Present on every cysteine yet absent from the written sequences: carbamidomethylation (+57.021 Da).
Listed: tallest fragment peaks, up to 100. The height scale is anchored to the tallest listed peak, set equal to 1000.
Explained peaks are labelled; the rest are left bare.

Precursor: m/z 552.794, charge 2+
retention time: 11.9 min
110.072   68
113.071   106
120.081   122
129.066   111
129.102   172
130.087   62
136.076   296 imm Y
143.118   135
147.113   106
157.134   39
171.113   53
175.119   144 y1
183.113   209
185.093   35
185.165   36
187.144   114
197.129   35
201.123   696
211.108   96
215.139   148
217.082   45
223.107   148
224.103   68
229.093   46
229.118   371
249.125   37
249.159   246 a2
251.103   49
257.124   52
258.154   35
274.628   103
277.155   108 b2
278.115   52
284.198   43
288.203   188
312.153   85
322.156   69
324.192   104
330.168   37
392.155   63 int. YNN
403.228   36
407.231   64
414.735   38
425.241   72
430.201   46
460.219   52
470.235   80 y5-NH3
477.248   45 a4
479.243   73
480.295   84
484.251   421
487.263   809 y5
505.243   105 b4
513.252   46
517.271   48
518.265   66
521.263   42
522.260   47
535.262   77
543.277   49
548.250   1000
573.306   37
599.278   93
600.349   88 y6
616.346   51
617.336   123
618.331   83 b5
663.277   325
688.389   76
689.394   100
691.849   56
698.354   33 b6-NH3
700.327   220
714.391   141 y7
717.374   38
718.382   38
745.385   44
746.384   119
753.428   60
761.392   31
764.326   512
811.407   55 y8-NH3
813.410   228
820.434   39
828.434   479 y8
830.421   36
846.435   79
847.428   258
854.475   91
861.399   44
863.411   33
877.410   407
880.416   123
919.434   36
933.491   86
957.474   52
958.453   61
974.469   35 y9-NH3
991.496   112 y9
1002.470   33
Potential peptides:
1. IYNNIPAGSR | near certain
Chemical formula: C48H77N15O15; Calculated mass: 1103.5724 Da; Share of listed intensity explained: 23%; Observed mass: 1103.573 Da
Probable co-eluting peptide: GAQTEVNDLR (2+, m/z 551.78): 129.066 b2; 257.124 b3; 288.203 y2; 403.228 y3; 517.271 y4; 616.346 y5; 700.327 b7; 745.385 y6; 846.435 y7

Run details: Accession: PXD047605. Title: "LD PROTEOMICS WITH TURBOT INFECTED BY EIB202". Sample organism: Scophthalmus maximus. The sample was digested using trypsin. Instrument and fragmentation method: Q Exactive HF, HCD.